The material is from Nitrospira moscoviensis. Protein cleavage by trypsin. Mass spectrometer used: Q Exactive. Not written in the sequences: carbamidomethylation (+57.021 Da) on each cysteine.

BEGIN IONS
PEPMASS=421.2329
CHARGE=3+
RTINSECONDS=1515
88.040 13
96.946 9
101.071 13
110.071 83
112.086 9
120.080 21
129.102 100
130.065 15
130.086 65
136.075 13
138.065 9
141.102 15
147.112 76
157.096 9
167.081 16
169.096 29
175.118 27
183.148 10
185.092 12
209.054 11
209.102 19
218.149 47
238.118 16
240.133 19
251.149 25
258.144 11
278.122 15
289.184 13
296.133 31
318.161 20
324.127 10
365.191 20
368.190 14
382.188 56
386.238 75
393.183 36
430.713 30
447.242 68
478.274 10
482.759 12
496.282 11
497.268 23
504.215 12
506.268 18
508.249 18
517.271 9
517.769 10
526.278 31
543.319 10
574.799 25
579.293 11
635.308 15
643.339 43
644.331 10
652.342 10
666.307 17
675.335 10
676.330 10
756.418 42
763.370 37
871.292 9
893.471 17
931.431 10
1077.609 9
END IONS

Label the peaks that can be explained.
y1+ 147.112, y2+ 218.149, y3+ 289.184, y4+ 386.238, y6+ 643.339, y7+ 756.418, y8+ 893.471, y8++ 447.242, y9++ 482.759, y10++ 526.278, y11++ 574.799, b5+ 506.268, y1-H2O+ 129.102, y1-NH3+ 130.086, y5-NH3+ 497.268, y10-H2O++ 517.271, y10-NH3++ 517.769, a2+ 183.148, a5+ 478.274, internal PA-CO 141.102, internal PS-CO 157.096, internal PS-H2O 167.081, internal PA 169.096, internal PS 185.092, internal AH 209.102, internal PAA 240.133, internal HL 251.149, internal SAH-H2O 278.122, internal SAH 296.133, internal QPAA 368.190, internal PSAH 393.183, internal HLEQ 508.249, internal PSAHLE 635.308, imm(Q) 101.071, imm(H) 110.071

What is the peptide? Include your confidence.
LPSAHLEQPAAK (confident)